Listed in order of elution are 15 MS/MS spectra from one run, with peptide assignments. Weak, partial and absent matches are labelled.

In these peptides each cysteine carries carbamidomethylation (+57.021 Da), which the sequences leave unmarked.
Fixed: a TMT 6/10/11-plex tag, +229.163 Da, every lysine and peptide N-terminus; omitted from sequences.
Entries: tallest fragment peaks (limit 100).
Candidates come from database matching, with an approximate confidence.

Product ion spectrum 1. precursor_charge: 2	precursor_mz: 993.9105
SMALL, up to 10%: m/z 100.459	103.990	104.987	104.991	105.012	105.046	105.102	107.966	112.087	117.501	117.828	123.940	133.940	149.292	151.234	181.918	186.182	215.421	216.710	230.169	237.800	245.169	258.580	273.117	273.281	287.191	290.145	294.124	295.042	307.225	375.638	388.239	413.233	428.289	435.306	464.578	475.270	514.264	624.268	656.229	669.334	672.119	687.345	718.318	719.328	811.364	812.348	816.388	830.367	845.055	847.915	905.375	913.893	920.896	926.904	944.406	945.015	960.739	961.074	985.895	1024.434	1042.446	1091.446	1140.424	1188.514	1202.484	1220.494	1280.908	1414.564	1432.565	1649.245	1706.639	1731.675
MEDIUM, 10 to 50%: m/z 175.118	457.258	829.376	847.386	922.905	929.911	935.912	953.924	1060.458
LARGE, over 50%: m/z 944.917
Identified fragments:
  175.118 y1 +R
  290.145 y2 +D
  719.328 y7
  847.386 y8 +Q
  1091.446 y10 +ED
  1220.494 y11 +E
  1432.565 y13 +PD
  287.191 b1 +G
  388.239 b2 +T
  1140.424 b8
  273.117 y2-NH3
  829.376 y8-H2O
  830.367 y8-NH3
  944.406 y9-H2O
  1202.484 y11-H2O
  1414.564 y13-H2O
  457.258 b3-H3PO4
  669.334 b5-H3PO4
  1042.446 b8-H3PO4
  944.917 prec-H3PO4++
  112.087 imm. R-NH3
  230.169 whole tag
Matches:
  GTS[Phospho]PDEEDQPSASSDR (prob. 80%)
  GTSPDEEDQPS[Phospho]ASSDR (prob. 5%)
  GTSPDEEDQPSASS[Phospho]DR (prob. 5%)

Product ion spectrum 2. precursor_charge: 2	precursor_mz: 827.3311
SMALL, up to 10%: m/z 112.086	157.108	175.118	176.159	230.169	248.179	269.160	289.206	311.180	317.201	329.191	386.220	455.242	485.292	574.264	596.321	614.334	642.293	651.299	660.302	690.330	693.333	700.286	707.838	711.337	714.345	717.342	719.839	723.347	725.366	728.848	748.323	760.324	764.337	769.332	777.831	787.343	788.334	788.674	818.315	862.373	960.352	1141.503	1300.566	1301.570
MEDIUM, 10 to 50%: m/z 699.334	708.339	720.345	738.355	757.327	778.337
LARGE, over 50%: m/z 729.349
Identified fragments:
  175.118 y1 +R
  329.191 y3 +PG
  485.292 y4 +R
  614.334 y5 +E
  317.201 b1 +S
  157.108 y1-H2O
  311.180 y3-H2O
  596.321 y5-H2O
  725.366 y6-H2O
  386.220 b2-H3PO4
  289.206 a1
  778.337 prec-H3PO4++
  818.315 prec-H2O++
  112.086 imm. R-NH3
  230.169 whole tag
Matches:
  SS[Phospho]S[Phospho]MEEERPGR (prob. 90%)
  S[Phospho]SS[Phospho]MEEERPGR (prob. 5%)

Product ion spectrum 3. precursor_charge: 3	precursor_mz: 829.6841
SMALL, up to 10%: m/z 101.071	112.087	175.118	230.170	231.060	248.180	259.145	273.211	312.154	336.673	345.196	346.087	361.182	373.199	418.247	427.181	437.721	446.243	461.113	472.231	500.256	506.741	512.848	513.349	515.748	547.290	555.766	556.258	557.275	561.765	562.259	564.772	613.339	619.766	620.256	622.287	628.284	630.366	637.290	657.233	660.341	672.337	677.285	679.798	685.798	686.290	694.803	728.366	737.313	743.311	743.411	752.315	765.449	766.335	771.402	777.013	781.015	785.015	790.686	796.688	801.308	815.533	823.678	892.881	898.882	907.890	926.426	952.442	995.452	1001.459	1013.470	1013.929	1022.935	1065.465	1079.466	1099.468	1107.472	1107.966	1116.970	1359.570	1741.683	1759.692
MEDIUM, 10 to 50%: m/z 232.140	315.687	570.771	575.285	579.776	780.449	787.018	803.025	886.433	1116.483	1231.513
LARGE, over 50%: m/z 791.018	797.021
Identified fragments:
  175.118 y1 +R
  232.140 y2 +G
  361.182 y3 +E
  259.145 y4++ +R
  630.366 y5 +L
  315.687 y5++
  373.199 y6++ +D
  437.721 y7++ +E
  801.308 y13++
  345.196 b1 +D
  446.243 b2 +T
  575.285 b3 +E
  672.337 b4 +P
  771.402 b5 +V
  886.433 b6 +D
  1001.459 b7 +D
  1116.483 b8 +D
  1231.513 b9 +D
  1359.570 b10 +Q
  500.256 y4-NH3
  613.339 y5-NH3
  728.366 y6-NH3
  472.231 y8-H3PO4++
  515.748 y9-H3PO4++
  579.776 y10-H3PO4++
  619.766 y10-H2O++
  620.256 y10-NH3++
  637.290 y11-H3PO4++
  694.803 y12-H3PO4++
  752.315 y13-H3PO4++
  907.890 y16-H3PO4++
  1022.935 y18-H3PO4++
  557.275 b3-H2O
  1759.692 b14-H3PO4
  1079.466 b17-H3PO4++
  1107.966 b18-H3PO4++
  418.247 a2
  547.290 a3
  743.411 a5
  797.021 prec-H3PO4+++
  823.678 prec-H2O+++
  231.060 DD internal
  312.154 PVD internal
  346.087 DDD internal
  427.181 PVDD internal
  461.113 DDDD internal
  657.233 PVDDDD internal
  101.071 imm. Q
  112.087 imm. R-NH3
  230.170 whole tag
Matches:
  DTEPVDDDDQSS[Phospho]EDLREGR (prob. 90%)
  DTEPVDDDDQS[Phospho]SEDLREGR (prob. 10%)

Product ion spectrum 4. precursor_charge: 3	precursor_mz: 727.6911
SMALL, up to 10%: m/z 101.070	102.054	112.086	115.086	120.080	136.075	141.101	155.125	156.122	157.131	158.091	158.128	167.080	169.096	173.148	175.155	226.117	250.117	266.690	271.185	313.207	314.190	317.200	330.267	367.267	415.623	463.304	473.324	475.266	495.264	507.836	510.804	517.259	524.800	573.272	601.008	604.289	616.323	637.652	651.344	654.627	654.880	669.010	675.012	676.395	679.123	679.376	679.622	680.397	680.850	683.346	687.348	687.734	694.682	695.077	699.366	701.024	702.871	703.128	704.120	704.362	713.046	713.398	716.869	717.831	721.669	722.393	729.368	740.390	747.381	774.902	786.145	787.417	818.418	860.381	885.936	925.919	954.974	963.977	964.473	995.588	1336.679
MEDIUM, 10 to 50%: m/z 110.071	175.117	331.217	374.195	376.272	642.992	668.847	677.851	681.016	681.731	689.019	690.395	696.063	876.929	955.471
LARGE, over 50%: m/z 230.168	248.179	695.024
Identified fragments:
  175.117 y1 +R
  331.217 y2 +R
  747.381 y6
  374.195 y6++
  740.390 y10++
  317.200 b1 +S
  717.831 b8++
  925.919 b12++
  158.091 y1-NH3
  313.207 y2-H2O
  314.190 y2-NH3
  729.368 y6-H2O
  683.346 y9-NH3++
  774.902 y11-H3PO4++
  818.418 y12-H3PO4++
  517.259 b3-H2O
  604.289 b4-H3PO4
  1336.679 b8-H3PO4
  668.847 b8-H3PO4++
  876.929 b12-H3PO4++
  954.974 b13-H3PO4++
  695.024 prec-H3PO4+++
  721.669 prec-H2O+++
  112.086 imm. R-NH3
  120.080 imm. F
  136.075 imm. Y
  230.168 whole tag
  955.471 b13-H3PO4++ M+1
Matches:
  SMSS[Phospho]PKYDFPGDRR (prob. 85%)
  SMS[Phospho]SPKYDFPGDRR (prob. 10%)

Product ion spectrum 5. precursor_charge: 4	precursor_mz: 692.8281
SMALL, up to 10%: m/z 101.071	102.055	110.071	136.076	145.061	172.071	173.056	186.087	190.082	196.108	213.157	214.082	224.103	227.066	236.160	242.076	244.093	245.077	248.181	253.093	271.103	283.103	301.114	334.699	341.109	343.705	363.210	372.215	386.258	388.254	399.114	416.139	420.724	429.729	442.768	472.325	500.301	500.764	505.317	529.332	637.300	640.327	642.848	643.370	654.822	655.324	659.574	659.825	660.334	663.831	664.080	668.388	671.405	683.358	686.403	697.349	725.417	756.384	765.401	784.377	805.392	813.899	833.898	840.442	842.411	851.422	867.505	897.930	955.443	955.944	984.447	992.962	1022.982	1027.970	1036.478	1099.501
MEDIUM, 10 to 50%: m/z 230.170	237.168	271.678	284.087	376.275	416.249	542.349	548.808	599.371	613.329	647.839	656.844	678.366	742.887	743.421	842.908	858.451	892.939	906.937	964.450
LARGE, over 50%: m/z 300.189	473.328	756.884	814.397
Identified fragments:
  376.275 y1 +K
  473.328 y2 +P
  237.168 y2++
  640.327 y3 +S[Phospho]
  697.349 y4 +G
  784.377 y5 +S
  416.249 b1 +W
  529.332 b2 +L
  671.405 b4 +AA
  442.768 b6++ +GR
  548.808 b8++ +PD
  613.329 b9++ +E
  656.844 b10++ +S
  756.884 b12++ +AE
  814.397 b13++ +D
  842.908 b14++ +G
  906.937 b15++ +Q
  964.450 b16++ +D
  992.962 b17++ +G
  1036.478 b18++ +S
  542.349 y3-H3PO4
  271.678 y3-H3PO4++
  599.371 y4-H3PO4
  300.189 y4-H3PO4++
  686.403 y5-H3PO4
  343.705 y5-H3PO4++
  743.421 y6-H3PO4
  372.215 y6-H3PO4++
  858.451 y7-H3PO4
  429.729 y7-H3PO4++
  867.505 b6-NH3
  647.839 b10-H2O++
  683.358 b11-H2O++
  805.392 b13-H2O++
  833.898 b14-H2O++
  897.930 b15-H2O++
  955.443 b16-H2O++
  955.944 b16-NH3++
  984.447 b17-NH3++
  1027.970 b18-NH3++
  1099.501 b20-H3PO4++
  388.254 a1
  145.061 GS internal
  173.056 DG internal
  186.087 GQ internal
  227.066 DE-H2O internal
  244.093 QD internal
  245.077 DE internal
  301.114 DGQ internal
  416.139 DGQD internal
  101.071 imm. Q
  102.055 imm. E
  230.170 whole tag
Matches:
  WLAAGRPDESAEDGQDGSGS[Phospho]PK (prob. 99%)

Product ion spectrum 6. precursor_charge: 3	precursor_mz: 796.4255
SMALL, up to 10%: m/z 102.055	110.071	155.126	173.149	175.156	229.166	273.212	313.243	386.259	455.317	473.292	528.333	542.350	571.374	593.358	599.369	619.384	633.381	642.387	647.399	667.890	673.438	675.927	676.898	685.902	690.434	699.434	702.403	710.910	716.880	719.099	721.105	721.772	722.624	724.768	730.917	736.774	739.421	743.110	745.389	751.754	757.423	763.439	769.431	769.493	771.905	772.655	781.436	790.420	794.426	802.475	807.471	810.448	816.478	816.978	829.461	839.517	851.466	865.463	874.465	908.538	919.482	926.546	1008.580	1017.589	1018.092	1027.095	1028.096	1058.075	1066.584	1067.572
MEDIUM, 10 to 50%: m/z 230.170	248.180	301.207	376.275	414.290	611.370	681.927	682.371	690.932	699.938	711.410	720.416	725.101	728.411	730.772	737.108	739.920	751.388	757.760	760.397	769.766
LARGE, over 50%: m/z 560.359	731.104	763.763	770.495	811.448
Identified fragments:
  376.275 y1 +K
  560.359 y3 +PS
  673.438 y4 +L
  770.495 y5 +P
  739.920 y9++
  301.207 b1 +A
  414.290 b2 +L
  528.333 b3 +N
  599.369 b4 +A
  728.411 b5 +E
  682.371 b8++ +T[Phospho]PK
  542.350 y3-H2O
  839.517 y6-H3PO4
  919.482 y6-H2O
  926.546 y7-H3PO4
  690.932 y9-H3PO4++
  730.917 y9-H2O++
  781.436 y10-H3PO4++
  811.448 b6-H3PO4
  633.381 b8-H3PO4++
  676.898 b9-H3PO4++
  716.880 b9-H2O++
  760.397 b10-H3PO4++
  865.463 b12-H3PO4++
  273.212 a1
  571.374 a4
  763.763 prec-H3PO4+++
  790.420 prec-H2O+++
  455.317 PK internal
  102.055 imm. E
  230.170 whole tag
Matches:
  ALNAET[Phospho]PKSS[Phospho]PLPSK (prob. 95%)

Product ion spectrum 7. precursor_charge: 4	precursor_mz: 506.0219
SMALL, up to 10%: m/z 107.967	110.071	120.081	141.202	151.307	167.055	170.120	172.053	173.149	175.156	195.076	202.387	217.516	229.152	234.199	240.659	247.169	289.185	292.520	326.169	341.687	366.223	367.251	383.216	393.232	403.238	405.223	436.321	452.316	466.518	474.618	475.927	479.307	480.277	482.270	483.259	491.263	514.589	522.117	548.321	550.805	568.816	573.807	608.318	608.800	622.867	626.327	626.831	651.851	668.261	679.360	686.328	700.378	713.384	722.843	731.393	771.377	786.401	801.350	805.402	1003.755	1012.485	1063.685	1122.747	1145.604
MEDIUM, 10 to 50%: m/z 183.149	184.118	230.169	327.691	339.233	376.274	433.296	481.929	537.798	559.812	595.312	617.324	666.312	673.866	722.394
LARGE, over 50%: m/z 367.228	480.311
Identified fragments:
  376.274 y1 +K
  433.296 y2 +G
  548.321 y3 +D
  679.360 y4 +M
  608.800 y8++
  666.312 y9++ +D
  771.377 y11++ +PI
  514.589 y11+++
  367.228 b1 +H
  184.118 b1++
  480.311 b2 +L
  240.659 b2++
  289.185 b3++ +P
  403.238 b5++ +ID
  559.812 y8-H3PO4++
  617.324 y9-H3PO4++
  673.866 y10-H3PO4++
  722.394 y11-H3PO4++
  622.867 b9-H3PO4++
  339.233 a1
  452.316 a2
  326.169 PID internal
  110.071 imm. H
  230.169 whole tag
Matches:
  HLPIDLRTS[Phospho]MDGK (prob. 70%)
  HLPIDLRT[Phospho]SMDGK (prob. 25%)

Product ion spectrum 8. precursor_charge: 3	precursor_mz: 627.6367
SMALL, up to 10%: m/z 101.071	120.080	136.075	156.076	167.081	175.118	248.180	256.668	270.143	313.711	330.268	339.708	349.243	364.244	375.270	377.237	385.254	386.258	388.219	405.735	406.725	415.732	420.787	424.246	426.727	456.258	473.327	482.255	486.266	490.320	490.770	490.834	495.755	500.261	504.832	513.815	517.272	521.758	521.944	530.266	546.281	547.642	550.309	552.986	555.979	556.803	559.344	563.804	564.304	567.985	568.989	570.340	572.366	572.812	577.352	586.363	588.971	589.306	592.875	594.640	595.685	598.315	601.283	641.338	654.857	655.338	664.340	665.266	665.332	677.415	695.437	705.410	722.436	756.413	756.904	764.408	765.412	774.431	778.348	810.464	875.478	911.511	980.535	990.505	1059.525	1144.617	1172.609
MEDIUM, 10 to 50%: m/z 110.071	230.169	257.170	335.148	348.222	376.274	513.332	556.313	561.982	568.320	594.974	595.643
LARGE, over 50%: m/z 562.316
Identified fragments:
  376.274 y1 +K
  513.332 y2 +H
  257.170 y2++
  313.711 y3++ +L
  377.237 b1 +F
  490.320 b2 +L
  577.352 b3 +S
  705.410 b4 +Q
  695.437 y4-H3PO4
  348.222 y4-H3PO4++
  810.464 y5-H3PO4
  405.735 y5-H3PO4++
  911.511 y6-H3PO4
  456.258 y6-H3PO4++
  559.344 b3-H2O
  774.431 b5-H3PO4
  875.478 b6-H3PO4
  990.505 b7-H3PO4
  349.243 a1
  677.415 a4
  594.974 prec-H3PO4+++
  101.071 imm. Q
  110.071 imm. H
  120.080 imm. F
  230.169 whole tag
Matches:
  FLSQS[Phospho]TDS[Phospho]LHK (prob. 98%)

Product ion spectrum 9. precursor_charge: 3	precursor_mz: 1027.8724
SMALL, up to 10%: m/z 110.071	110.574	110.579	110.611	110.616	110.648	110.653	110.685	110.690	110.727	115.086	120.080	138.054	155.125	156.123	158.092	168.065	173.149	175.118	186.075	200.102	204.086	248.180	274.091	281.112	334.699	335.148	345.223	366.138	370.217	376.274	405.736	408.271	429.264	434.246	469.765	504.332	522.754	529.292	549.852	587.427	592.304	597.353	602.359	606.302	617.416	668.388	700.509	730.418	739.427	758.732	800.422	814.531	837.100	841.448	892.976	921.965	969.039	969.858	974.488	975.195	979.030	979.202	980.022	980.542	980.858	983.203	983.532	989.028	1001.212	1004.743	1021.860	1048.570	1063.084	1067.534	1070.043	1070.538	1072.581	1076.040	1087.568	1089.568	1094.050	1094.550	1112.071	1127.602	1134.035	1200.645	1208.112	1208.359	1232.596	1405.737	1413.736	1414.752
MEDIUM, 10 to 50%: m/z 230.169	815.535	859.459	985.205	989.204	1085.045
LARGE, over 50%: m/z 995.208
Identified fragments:
  175.118 y1 +R
  345.223 y3 +GL
  602.359 y6 +GSI
  730.418 y7 +Q
  859.459 y8 +E
  974.488 y9 +D
  1087.568 y10 +L
  1200.645 y11 +L
  800.422 y14++ +REN
  1134.035 y20++
  587.427 b1 +K
  700.509 b2 +L
  815.535 b3 +D
  408.271 b3++
  1112.071 b15++
  158.092 y1-NH3
  841.448 y8-H2O
  1070.538 y10-NH3
  921.965 y17-H3PO4++
  1085.045 y20-H3PO4++
  1063.084 b15-H3PO4++
  1127.602 b16-H3PO4++
  995.208 prec-H3PO4+++
  1021.860 prec-H2O+++
  230.169 whole tag
Matches:
  KLDPTQSSS[Phospho]RENLLDEQGSIGLR (prob. 45%)
  KLDPTQSS[Phospho]SRENLLDEQGSIGLR (prob. 25%)
  KLDPTQS[Phospho]SSRENLLDEQGSIGLR (prob. 25%)

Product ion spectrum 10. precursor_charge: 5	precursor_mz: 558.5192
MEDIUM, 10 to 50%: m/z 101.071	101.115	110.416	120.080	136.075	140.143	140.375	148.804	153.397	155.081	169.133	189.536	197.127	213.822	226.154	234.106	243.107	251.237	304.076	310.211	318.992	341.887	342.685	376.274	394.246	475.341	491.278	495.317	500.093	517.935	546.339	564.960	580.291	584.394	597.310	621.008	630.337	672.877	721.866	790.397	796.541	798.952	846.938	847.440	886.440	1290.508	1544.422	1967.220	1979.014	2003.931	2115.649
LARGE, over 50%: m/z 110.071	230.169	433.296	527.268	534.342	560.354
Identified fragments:
  376.274 y1 +K
  433.296 y2 +G
  534.342 y3 +T
  394.246 y6++ +PGV
  721.866 b11++
  790.397 b12++ +H
  527.268 b12+++
  846.938 b13++ +L
  564.960 b13+++
  597.310 b14+++ +P
  630.337 b15+++ +V
  580.291 b8-H2O++
  672.877 b11-H3PO4++
  155.081 PG internal
  169.133 PV-CO internal
  197.127 PV internal
  310.211 LPV internal
  101.071 imm. Q
  110.071 imm. H
  230.169 whole tag
  847.440 b13++ M+1
Matches:
  RNS[Phospho]PIAQTPPAHLPVIPGVTGK (prob. 45%)
  RNSPIAQT[Phospho]PPAHLPVIPGVTGK (prob. 45%)

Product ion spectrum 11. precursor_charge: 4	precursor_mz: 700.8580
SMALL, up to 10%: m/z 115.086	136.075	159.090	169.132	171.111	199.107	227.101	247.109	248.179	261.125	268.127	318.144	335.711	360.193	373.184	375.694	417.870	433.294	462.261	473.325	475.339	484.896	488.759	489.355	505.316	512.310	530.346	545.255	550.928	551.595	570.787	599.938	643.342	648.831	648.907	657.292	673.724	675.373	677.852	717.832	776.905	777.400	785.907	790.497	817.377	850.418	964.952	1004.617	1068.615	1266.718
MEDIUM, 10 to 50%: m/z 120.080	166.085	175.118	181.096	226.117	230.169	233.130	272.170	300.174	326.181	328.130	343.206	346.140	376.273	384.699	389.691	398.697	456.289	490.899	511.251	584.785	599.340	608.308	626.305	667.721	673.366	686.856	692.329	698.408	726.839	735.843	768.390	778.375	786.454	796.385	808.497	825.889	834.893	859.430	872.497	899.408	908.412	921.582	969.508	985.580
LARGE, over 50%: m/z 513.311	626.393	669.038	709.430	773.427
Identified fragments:
  175.118 y1 +R
  343.206 y3 +PA
  456.289 y4 +L
  513.311 y5 +G
  626.393 y6 +I
  773.427 y7 +M[Oxidation]
  872.497 y8 +V
  985.580 y9 +I
  796.385 b5
  398.697 b5++
  511.251 b7++ +PQ
  584.785 b8++ +F
  692.329 b10++ +TN
  735.843 b11++ +S
  834.893 b13++ +PT
  908.412 b14++ +M[Oxidation]
  964.952 b15++ +I
  326.181 y3-NH3
  709.430 y7-CH4SO
  808.497 y8-CH4SO
  921.582 y9-CH4SO
  1068.615 y10-CH4SO
  1266.718 y12-CH4SO
  512.310 b3-H3PO4
  599.340 b4-H3PO4
  300.174 b4-H3PO4++
  698.408 b5-H3PO4
  778.375 b5-H2O
  389.691 b5-H2O++
  462.261 b7-H3PO4++
  626.305 b9-H2O++
  643.342 b10-H3PO4++
  686.856 b11-H3PO4++
  726.839 b11-H2O++
  785.907 b13-H3PO4++
  825.889 b13-H2O++
  859.430 b14-H3PO4++
  899.408 b14-H2O++
  768.390 a5
  171.111 IG internal
  181.096 PT-H2O internal
  199.107 PT internal
  226.117 PQ internal
  233.130 M[Oxidation]I-CO internal
  247.109 VM[Oxidation] internal
  261.125 M[Oxidation]I internal
  318.144 M[Oxidation]IG internal
  328.130 PTM[Oxidation]-H2O internal
  346.140 PTM[Oxidation] internal
  360.193 M[Oxidation]IV internal
  373.184 PQF internal
  120.080 imm. F
  230.169 whole tag
Matches:
  RGS[Phospho]SVPQFTNSPTM[Oxidation]IVM[Oxidation]IGLPAR (prob. 85%)
  RGSS[Phospho]VPQFTNSPTM[Oxidation]IVM[Oxidation]IGLPAR (prob. 15%)

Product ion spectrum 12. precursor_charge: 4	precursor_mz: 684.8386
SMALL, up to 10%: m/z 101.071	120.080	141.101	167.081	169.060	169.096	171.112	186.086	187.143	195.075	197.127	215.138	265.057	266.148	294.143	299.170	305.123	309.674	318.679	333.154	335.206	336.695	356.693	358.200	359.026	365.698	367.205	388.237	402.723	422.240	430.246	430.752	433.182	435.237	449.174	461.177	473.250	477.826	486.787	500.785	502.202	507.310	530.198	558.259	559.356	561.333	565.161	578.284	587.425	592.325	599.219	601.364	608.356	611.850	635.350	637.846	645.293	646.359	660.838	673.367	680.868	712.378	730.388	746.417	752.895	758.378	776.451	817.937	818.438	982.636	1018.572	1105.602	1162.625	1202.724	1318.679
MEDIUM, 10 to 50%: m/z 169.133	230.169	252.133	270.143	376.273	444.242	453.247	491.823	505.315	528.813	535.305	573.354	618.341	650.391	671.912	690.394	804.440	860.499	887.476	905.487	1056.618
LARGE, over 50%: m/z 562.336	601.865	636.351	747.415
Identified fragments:
  376.273 y1 +K
  505.315 y2 +E
  562.336 y3 +G
  690.394 y4 +Q
  747.415 y5 +G
  860.499 y6 +L
  430.752 y6++
  1056.618 y8 +PV
  528.813 y8++
  660.838 y10++ +PS[Phospho]
  388.237 b2 +SA
  535.305 b3 +F
  636.351 b4 +T
  804.440 b6 +PA
  905.487 b7 +T
  1018.572 b8 +L
  1105.602 b9 +S
  1162.625 b10 +G
  673.367 y4-NH3
  336.695 y4-H2O++
  730.388 y5-NH3
  365.698 y5-NH3++
  422.240 y6-NH3++
  611.850 y10-H3PO4++
  618.341 b4-H2O
  887.476 b7-H2O
  1318.679 b12-H3PO4
  507.310 a3
  608.356 a4
  141.101 PA-CO internal
  169.096 PA internal
  169.133 PV-CO internal
  171.112 LG internal
  186.086 GQ internal
  187.143 TL-CO internal
  197.127 PV internal
  215.138 TL internal
  252.133 TPA-H2O internal
  265.057 S[Phospho]P internal
  270.143 TPA internal
  299.170 LGQ internal
  461.177 PS[Phospho]PV internal
  101.071 imm. Q
  120.080 imm. F
  230.169 whole tag
Matches:
  SAFTPATLSGSS[Phospho]PS[Phospho]PVLGQGEK (prob. 80%)
  SAFTPATLSGS[Phospho]SPS[Phospho]PVLGQGEK (prob. 20%)

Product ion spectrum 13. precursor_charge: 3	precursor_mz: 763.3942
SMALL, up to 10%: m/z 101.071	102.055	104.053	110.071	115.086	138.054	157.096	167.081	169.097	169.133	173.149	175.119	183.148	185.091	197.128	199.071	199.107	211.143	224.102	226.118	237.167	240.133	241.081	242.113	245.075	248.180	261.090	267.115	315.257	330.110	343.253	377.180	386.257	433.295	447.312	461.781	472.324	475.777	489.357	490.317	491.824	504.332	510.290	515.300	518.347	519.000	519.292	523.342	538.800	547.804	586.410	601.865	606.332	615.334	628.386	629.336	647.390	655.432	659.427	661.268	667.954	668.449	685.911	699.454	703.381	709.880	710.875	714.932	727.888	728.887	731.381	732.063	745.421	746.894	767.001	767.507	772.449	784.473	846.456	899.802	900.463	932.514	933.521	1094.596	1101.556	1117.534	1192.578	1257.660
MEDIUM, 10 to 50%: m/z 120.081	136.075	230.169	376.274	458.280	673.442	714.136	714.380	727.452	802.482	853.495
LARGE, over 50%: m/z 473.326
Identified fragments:
  376.274 y1 +K
  473.326 y2 +P
  237.167 y2++
  586.410 y3 +L
  673.442 y4 +S
  802.482 y5 +E
  933.521 y6 +M
  343.253 b1 +L
  458.280 b2 +D
  515.300 b3 +G
  628.386 b4 +L
  727.452 b5 +V
  784.473 b6 +G
  1192.578 b10
  655.432 y4-H2O
  853.495 b7-H3PO4
  1117.534 b9-H2O
  1094.596 b10-H3PO4
  1257.660 b11-H3PO4
  315.257 a1
  699.454 a5
  157.096 VG internal
  167.081 PS-H2O internal
  183.148 LP-CO internal
  185.091 PS internal
  211.143 LP internal
  224.102 PSG-H2O internal
  242.113 PSG internal
  261.090 ME internal
  102.055 imm. E
  104.053 imm. M
  136.075 imm. Y
  230.169 whole tag
Matches:
  LDGLVGS[Phospho]PSGYMESLPK (prob. 98%)

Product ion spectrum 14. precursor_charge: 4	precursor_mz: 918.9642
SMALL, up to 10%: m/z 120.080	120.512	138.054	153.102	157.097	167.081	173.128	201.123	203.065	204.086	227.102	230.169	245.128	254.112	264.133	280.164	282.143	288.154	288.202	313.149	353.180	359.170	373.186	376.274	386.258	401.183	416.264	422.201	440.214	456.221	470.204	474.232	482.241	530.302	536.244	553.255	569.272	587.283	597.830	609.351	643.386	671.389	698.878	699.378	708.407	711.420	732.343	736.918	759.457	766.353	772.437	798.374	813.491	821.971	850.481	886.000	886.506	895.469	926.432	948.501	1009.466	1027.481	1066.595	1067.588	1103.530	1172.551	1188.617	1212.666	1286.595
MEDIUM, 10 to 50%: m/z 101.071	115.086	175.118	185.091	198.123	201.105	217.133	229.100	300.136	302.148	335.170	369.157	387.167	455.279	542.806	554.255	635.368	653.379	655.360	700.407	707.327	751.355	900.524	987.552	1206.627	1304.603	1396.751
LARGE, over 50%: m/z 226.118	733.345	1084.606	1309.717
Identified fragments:
  175.118 y1 +R
  288.202 y2 +L
  416.264 y3 +Q
  530.302 y4 +N
  643.386 y5 +L
  700.407 y6 +G
  813.491 y7 +L
  900.524 y8 +S
  987.552 y9 +S
  1084.606 y10 +P
  542.806 y10++
  1212.666 y11 +Q
  1309.717 y12 +P
  655.360 y12++
  1396.751 y13 +S
  698.878 y13++
  948.501 y18++
  386.258 b2 +GV
  553.255 b3 +S[Phospho]
  751.355 b5 +PT
  1103.530 b9
  1304.603 b11 +SN
  1066.595 y10-H2O
  1067.588 y10-NH3
  597.830 y11-H2O++
  455.279 b3-H3PO4
  653.379 b5-H3PO4
  733.345 b5-H2O
  1172.551 b10-H2O
  1206.627 b11-H3PO4
  1286.595 b11-H2O
  157.097 PS-CO internal
  167.081 PS-H2O internal
  173.128 SI-CO internal
  185.091 PS internal
  198.123 PQ-CO internal
  201.105 PM-CO internal
  201.123 SI internal
  217.133 PF-CO internal
  226.118 PQ internal
  229.100 PM internal
  245.128 PF internal
  264.133 PPS-H2O internal
  282.143 PPS internal
  288.154 SIS internal
  300.136 PMA internal
  302.148 PFG internal
  313.149 SPQ internal
  353.180 PPSA internal
  359.170 NPF internal
  373.186 PFGA internal
  387.167 PMAS internal
  401.183 ATPM internal
  440.214 PPSAS internal
  474.232 PFGAT internal
  554.255 PPSASN internal
  587.283 PMASIS internal
  101.071 imm. Q
  120.080 imm. F
  230.169 whole tag
  699.378 y13++ M+1
Matches:
  GVS[Phospho]PTPPSASNPFGATPMASISPQPSSLGLNQLR (prob. 99%)

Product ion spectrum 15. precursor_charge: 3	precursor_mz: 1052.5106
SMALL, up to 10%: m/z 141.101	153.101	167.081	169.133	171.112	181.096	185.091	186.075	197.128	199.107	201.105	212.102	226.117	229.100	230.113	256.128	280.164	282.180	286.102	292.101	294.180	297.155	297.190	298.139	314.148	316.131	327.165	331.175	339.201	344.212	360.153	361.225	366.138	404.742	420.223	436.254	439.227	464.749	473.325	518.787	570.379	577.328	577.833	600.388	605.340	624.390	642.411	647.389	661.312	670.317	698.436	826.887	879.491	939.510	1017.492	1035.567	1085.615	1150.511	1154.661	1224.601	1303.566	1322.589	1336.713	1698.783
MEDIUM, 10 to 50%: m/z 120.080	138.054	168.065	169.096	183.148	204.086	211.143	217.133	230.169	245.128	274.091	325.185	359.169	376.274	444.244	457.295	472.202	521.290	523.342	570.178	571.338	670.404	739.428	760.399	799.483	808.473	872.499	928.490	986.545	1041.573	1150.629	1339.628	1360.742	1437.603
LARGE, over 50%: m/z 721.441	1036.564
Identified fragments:
  376.274 y1 +K
  523.342 y2 +F
  624.390 y3 +T
  721.441 y4 +P
  361.225 y4++
  808.473 y5 +S
  404.742 y5++
  939.510 y6 +M
  1036.564 y7 +P
  518.787 y7++
  1360.742 y10 +PLN
  344.212 b1 +N
  457.295 b2 +I
  571.338 b3 +N
  670.404 b4 +V
  1437.603 b11
  739.428 b5-H3PO4
  1017.492 b7-H2O
  1224.601 b10-H3PO4
  1339.628 b11-H3PO4
  642.411 a4
  316.131 PMS internal
  325.185 NPL internal
  359.169 PFN internal
  360.153 DPF internal
  439.227 NPLN internal
  120.080 imm. F
  230.169 whole tag
Matches:
  NINVS[Phospho]PTDGDDPFNPLNPMSPTFK (prob. 99%)

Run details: Derived from Danio rerio. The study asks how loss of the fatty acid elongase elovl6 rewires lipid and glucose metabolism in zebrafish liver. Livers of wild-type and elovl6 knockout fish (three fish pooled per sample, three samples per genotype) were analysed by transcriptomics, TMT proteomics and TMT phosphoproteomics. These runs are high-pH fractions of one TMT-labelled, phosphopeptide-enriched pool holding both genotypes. Experimental condition: material: liver; extract: IMAC phosphopeptide enrichment; tmt mix: wild type and elovl6 knockout livers. Cleaved with trypsin. Recorded with HCD fragmentation (instrument: Q Exactive Plus).